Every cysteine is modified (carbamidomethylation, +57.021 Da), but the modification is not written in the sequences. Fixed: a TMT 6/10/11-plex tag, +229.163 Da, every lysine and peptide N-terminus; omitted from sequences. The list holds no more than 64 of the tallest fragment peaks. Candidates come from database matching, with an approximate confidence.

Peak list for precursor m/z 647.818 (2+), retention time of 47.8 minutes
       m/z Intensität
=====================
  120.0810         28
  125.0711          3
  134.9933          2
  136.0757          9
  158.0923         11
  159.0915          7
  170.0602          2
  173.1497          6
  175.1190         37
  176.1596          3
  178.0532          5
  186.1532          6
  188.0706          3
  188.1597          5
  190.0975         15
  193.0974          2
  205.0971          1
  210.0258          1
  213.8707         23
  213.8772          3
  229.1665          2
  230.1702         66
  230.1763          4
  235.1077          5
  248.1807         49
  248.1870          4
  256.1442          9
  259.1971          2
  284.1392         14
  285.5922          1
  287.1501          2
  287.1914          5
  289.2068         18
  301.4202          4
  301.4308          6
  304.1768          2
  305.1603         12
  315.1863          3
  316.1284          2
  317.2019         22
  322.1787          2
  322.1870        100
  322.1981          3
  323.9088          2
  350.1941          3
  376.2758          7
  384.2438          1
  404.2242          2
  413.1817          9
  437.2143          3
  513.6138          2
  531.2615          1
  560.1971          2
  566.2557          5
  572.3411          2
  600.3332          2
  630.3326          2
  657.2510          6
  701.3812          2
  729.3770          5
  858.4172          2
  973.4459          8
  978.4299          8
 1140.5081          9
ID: SPWEEDFR - 0.99
Chemical formula: C56[13C]4H84N13[15N]O18; Calculated monoisotopic mass: 1293.6193 Da; Bonds covered: 6 of 7; Precursor neutral mass: 1293.621 Da; Order not shown by the fragments: P2-W3
Fragment ions: 120.0810 [F immonium] | 158.0923 [y1-NH3] | 159.0915 [W immonium] | 175.1190 [y1] | 230.1702 [cleaved tag] | 256.1442 [int. PW-CO] | 284.1392 [int. PW] | 289.2068 [a1] | 304.1768 [y2-H2O] | 305.1603 [y2-NH3] | 316.1284 [int. WE] | 317.2019 [b1] | 322.1870 [y2] | 413.1817 [int. PWE] | 437.2143 [y3] | 560.1971 [int. WEED] | 566.2557 [y4] | 572.3411 [a3] | 600.3332 [b3] | 657.2510 [int. PWEED] | 701.3812 [a4] | 729.3770 [b4] | 858.4172 [b5] | 973.4459 [b6] | 978.4299 [y7]

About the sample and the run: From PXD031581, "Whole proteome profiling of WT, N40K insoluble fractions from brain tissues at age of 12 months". The analysed material came from Mus musculus. The sample: run type: fraction series; material: hippocampus; time: 12 months of age; extract: RIPA-insoluble fraction (8 M urea, 2% SDS); tmt mix: wild type and N40K transgenic; fraction: 30. Protease for the digest: trypsin. Precursors were fragmented using HCD; instrument: Q Exactive HF.